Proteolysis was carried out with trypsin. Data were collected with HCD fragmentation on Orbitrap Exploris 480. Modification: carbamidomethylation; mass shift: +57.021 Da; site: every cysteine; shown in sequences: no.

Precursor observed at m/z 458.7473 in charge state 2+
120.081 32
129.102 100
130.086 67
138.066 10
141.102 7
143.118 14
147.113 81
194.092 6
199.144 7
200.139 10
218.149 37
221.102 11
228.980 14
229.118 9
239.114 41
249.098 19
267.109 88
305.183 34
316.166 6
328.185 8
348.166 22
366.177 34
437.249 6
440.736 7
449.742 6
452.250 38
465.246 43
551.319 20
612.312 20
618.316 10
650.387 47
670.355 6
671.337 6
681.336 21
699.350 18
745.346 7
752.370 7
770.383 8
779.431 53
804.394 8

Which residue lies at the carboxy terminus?
Lysine, K.

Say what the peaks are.
120.081 imm F; 129.102 y1-H2O; 130.086 y1-NH3; 147.113 y1; 199.144 internal VV; 200.139 y2-H2O; 218.149 y2; 229.118 internal EV; 239.114 a2; 249.098 b2-H2O; 267.109 b2; 305.183 y3; 328.185 internal EVV; 348.166 b3-H2O; 366.177 b3; 437.249 a4; 449.742 p-H2O²⁺; 452.250 y4; 465.246 b4; 551.319 y5; 612.312 b5; 650.387 y6; 681.336 b6-H2O; 699.350 b6; 752.370 b7-H2O; 770.383 b7; 779.431 y7

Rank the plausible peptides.
HEVVFSAK (0.99)

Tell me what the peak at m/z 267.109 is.
Peak m/z 267.109 -> b2: the first 2 residues (HE), charge 1+.

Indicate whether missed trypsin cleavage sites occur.
The peptide contains none.

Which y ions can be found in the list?
y1, y2, y3, y4, y5, y6 and y7.

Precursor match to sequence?
By calculation the m/z is 458.7480, which means an error of -1.5 ppm.